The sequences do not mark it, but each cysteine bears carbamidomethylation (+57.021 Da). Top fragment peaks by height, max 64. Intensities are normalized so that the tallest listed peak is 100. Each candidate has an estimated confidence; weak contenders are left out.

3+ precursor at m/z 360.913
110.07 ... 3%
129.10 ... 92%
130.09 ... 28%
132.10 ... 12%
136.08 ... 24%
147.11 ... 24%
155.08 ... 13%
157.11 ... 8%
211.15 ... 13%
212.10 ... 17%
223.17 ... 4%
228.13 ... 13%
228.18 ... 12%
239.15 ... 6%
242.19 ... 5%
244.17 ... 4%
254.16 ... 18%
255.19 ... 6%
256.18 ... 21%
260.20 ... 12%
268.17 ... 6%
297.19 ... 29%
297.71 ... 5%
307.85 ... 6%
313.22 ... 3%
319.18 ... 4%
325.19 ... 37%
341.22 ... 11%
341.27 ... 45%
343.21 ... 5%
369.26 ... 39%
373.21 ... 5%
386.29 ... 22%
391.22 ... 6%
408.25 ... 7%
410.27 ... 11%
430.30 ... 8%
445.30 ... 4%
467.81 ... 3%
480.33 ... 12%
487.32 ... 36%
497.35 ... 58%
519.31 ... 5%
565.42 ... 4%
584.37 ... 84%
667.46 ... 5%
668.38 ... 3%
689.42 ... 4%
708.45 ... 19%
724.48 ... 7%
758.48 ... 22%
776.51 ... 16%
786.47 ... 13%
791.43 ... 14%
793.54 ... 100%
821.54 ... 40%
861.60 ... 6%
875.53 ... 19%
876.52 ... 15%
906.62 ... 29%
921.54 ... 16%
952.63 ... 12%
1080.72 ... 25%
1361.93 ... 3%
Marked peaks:
m/z 129.10: y1-H2O
m/z 130.09: y1-NH3
m/z 147.11: y1
m/z 212.10: int. PGG
m/z 228.13: int. GGL
m/z 228.18: a2
m/z 239.15: b2-NH3
m/z 242.19: y2-H2O
m/z 244.17: y5^2
m/z 256.18: b2
m/z 260.20: y2
m/z 297.71: b5^2
m/z 325.19: int. PGGL
m/z 341.22: int. GGLL
m/z 341.27: a3
m/z 369.26: b3
m/z 430.30: y4
m/z 467.81: b9^2
m/z 480.33: b4-NH3
m/z 487.32: y5
m/z 497.35: b4
m/z 584.37: y6
m/z 708.45: b7
m/z 793.54: a8
m/z 821.54: b8
m/z 1080.72: precursor
Call: RVLKPGGLLK (prob. 0.99)
Mods: none
Molecular formula: C50H93N15O11
Bonds covered: 8 of 9
Measured neutral mass: 1079.717 Da
Residues whose order the peaks leave open: R1-V2

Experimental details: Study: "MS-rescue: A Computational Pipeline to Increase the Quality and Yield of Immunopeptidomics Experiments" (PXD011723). Organism of origin: Homo sapiens. Detergent lysis, W6/32 anti-HLA class I immunoprecipitation, acid elution, reversed-phase prefractionation pooled into two fractions (odd/even), nano-UPLC-MS/MS on Orbitrap Fusion Lumos, unspecific cleavage, label-free. The sample: strain: Jurkat; material: cells; health: T-cell acute lymphoblastic leukemia; treatment: lysis with Triton X-100; dose: 0.113% (w/v); detergent concentration: high relative to critical micelle concentration; extract: HLA class I immunoprecipitation (W6/32); fraction: pooled even fractions. Was there a digestion step? No, the peptides were measured without protease treatment. Data were collected on Orbitrap Fusion Lumos.